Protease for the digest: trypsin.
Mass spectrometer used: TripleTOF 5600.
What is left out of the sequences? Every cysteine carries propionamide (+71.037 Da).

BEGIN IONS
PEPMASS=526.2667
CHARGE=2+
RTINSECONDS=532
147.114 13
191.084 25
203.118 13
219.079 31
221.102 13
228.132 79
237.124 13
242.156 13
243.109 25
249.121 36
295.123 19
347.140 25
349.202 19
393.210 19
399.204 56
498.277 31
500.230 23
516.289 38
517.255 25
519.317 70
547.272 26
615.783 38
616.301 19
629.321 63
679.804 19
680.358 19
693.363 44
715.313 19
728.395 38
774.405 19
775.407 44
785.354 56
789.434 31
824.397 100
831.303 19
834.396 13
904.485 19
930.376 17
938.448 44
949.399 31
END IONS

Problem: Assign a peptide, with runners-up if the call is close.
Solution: INMCGLTTK
How sure: 99%

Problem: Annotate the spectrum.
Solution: 147.114 y(1) | 349.202 y(3) | 519.317 y(5) | 693.363 y(6) | 824.397 y(7) | 938.448 y(8) | 228.132 b(2) | 517.255 p-H2O^2+

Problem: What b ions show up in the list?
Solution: b2.